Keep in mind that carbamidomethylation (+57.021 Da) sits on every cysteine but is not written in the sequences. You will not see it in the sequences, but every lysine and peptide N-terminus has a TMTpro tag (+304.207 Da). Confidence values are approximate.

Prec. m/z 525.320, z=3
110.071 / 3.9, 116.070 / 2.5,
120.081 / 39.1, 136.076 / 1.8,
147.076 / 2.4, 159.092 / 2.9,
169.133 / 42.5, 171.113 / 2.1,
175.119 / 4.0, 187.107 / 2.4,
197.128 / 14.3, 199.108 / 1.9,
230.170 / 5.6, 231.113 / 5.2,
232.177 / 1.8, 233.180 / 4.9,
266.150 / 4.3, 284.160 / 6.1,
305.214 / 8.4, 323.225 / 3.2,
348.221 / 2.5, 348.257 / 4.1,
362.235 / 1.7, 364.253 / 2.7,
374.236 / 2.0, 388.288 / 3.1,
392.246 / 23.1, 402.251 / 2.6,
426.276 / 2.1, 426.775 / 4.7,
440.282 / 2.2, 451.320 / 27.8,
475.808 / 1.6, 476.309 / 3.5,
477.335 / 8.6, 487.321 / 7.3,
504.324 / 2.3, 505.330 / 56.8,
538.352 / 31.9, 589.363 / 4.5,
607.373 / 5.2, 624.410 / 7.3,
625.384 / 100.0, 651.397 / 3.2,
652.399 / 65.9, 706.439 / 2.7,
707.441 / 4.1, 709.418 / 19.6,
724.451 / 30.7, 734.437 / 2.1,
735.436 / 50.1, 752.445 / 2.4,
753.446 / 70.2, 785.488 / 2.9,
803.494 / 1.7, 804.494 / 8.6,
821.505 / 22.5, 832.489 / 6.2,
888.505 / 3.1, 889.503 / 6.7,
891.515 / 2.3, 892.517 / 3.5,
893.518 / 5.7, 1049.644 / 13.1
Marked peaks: Imm-F at 120.081 | int PV-CO at 169.133 | int TP-CO at 171.113 | int VS at 187.107 | int PV at 197.128 | int TP at 199.108 | int PVS-H2O at 266.150 | int PVS at 284.160 | tag ion at 305.214 | a1 at 364.253 | b1 at 392.246 | y5-H2O++ at 402.251 | y1 at 451.320 | a2 at 477.335 | b2-H2O at 487.321 | b2 at 505.330 | y2 at 538.352 | y3-H2O at 607.373 | a3 at 624.410 | y3 at 625.384 | b3 at 652.399 | y4-H2O at 706.439 | y4 at 724.451 | b4-H2O at 735.436 | b4 at 753.446 | y5-H2O at 803.494 | y5 at 821.505 | b5-H2O at 832.489
Possible identities: {"SIFTPVSSK": "very strong"}
Mods: only the fixed ones | Chemical formula: C60[13C]14H122N12[15N]4O20 | Monoisotopic mass: 1572.9372 Da | Matched intensity: 81% | Backbone bonds with an ion: 8 of 8 | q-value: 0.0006 | Protein match: Adhesion G protein-coupled receptor B3 (Adgrb3, D4A831) | Residues: 744-752

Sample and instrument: The specimen is from Rattus norvegicus. Sample conditions: material: hippocampus; time: aged (70 weeks old at start); tmt mix: ethanol gavage and water gavage rats; fraction: 19. Proteolysis: trypsin. Spectrometer: Q Exactive HF.